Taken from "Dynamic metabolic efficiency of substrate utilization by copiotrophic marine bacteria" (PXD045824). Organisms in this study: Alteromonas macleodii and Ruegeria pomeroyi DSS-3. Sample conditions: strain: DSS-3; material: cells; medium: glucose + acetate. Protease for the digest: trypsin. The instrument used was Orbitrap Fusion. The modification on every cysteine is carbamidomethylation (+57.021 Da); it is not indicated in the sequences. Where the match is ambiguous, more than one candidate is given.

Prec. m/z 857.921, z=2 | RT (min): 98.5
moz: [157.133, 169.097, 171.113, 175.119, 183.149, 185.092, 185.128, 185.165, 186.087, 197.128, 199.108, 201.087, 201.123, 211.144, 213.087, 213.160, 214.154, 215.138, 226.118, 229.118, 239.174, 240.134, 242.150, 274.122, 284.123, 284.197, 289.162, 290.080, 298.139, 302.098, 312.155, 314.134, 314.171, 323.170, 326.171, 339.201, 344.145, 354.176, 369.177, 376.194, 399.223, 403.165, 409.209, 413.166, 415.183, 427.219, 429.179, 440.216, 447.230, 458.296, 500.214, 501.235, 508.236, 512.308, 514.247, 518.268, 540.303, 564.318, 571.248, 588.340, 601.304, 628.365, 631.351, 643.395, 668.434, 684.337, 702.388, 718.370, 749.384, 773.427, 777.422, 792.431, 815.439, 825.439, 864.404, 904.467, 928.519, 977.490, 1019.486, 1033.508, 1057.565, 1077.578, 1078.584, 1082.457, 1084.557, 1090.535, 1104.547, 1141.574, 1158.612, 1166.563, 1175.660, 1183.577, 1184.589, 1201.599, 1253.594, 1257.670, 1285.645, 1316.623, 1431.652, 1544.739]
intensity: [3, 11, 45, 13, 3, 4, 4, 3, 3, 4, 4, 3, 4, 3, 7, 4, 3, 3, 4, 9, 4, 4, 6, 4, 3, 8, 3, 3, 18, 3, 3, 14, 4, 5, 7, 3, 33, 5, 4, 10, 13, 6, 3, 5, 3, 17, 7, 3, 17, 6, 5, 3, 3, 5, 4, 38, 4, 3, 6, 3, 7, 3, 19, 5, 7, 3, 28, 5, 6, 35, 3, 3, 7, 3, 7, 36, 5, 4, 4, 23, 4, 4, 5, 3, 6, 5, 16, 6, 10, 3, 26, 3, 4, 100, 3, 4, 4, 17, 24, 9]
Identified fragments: y1 +R = 175.119, y2 +N = 289.162, y3 +S = 376.194, y4 +A = 447.230, y5 +A = 518.268, y6 +I = 631.351, y7 +A = 702.388, y8 +A = 773.427, y9 +M = 904.467, y10 +E = 1033.508, y11 +A = 1104.547, y12 +P = 1201.599, y12^2 = 601.304, y13 +D = 1316.623, y14 +D = 1431.652, y15 +L = 1544.739, b2 +AV = 171.113, b3 +L = 284.197, b4 +D = 399.223, b5 +D = 514.247, y12-H2O = 1183.577, int. AI-CO = 157.133, int. PA = 169.097, int. DP-CO = 185.092, int. AI = 185.128, int. VL-CO = 185.165, int. AE = 201.087, int. LD-CO = 201.123, int. DP = 213.087, int. VL = 213.160, int. LD = 229.118, int. MAA = 274.122, int. DPA = 284.123, int. PAE = 298.139, int. LDD = 344.145, int. AEMA = 403.165, int. DPAE = 413.166, int. PAEM = 429.179, int. PAEMA = 500.214, y12-H2O M+1 = 1184.589
Interpretation: AVLDDPAEMAAIAASNR
How sure: confident, 99%
Calculated mass: 1713.8356 Da
Protein: Methylamine utilization protein MauG, putative (SPO0858, Q5LV44)
Position in protein: 371-387
Neutral mass: 1713.827 Da